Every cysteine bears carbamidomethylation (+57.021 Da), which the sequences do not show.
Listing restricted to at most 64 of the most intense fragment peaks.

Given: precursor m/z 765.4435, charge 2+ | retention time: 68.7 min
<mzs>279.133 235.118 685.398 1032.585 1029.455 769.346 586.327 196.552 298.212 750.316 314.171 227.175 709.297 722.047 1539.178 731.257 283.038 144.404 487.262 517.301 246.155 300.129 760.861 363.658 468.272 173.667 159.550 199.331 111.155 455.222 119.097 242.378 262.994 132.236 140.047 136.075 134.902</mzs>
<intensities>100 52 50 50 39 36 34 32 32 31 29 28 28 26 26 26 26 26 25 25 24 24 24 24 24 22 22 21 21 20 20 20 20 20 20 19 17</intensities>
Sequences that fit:
1. LLAEAPHIVVGTPGR (99%)
Molecular formula: C69H116N20O19; Monoisotopic mass: 1528.8726 Da; Error: -0.1 ppm; Intensity explained: 25%; Backbone bonds with an ion: 7 of 14; From protein: RNA helicase (LOC115589498, A0A671XIM0); Position in protein: 152-166; Protein's organism: Sparus aurata; Neutral mass: 1528.872 Da; Order taken from the database: E4-A5, H7-I8, G11-R15
Annotated peaks: b(2) 227.175, b(3) 298.212, internal-LAE 314.171, y(9)(2+) 468.272, y(5) 487.262, y(6) 586.327, y(7) 685.398, y(10) 1032.585

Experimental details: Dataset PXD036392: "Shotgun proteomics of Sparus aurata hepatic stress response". Sample source (organism): Sparus aurata. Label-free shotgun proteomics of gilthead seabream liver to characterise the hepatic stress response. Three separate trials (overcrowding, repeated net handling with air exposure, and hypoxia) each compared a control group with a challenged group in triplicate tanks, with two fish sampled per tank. Conditions of this sample: material: liver; trial: overcrowding; time: 54 days. Proteolysis: trypsin. Acquired on Q Exactive.